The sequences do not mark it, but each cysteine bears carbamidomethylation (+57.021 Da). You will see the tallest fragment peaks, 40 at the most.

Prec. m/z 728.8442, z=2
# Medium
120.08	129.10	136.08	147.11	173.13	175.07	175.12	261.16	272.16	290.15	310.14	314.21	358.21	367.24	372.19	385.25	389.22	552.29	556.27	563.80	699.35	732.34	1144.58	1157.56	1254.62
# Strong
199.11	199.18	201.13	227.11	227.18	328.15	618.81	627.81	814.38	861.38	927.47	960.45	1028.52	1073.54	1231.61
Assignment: DSPETLDFYQNK
Probability: 0.99
Mods: none
Monoisotopic mass: 1455.6518 Da
Intensity explained: 46%
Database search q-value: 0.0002
Order taken from the database: D1-S2
Labelled peaks: 147.11 is y1; 261.16 is y2; 389.22 is y3; 552.29 is y4; 699.35 is y5; 814.38 is y6; 927.47 is y7; 1028.52 is y8; 1157.56 is y9; 1254.62 is y10; 627.81 is y10++; 129.10 is y1-H2O; 372.19 is y3-NH3; 618.81 is y10-H2O++; 175.07 is a2; 310.14 is int. PET-H2O; 328.15 is int. PET; 556.27 is int. PETLD; 120.08 is imm. F; 136.08 is imm. Y
Probably co-isolated: LLSAIVEQQADDR, charge 2, m/z 729.40; its peaks: 175.12 is y1; 227.18 is b2; 290.15 is y2; 314.21 is b3; 385.25 is b4; 732.34 is y6; 861.38 is y7; 960.45 is y8; 1073.54 is y9; 1144.58 is y10; 1231.61 is y11

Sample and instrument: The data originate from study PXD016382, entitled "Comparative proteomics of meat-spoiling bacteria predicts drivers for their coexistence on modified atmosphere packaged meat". Sample conditions: material: bacterial cells; medium: meat simulation medium; time: exponential growth phase. The peptides come from proteins digested with trypsin. Note that the data were acquired on Q Exactive HF-X with HCD fragmentation.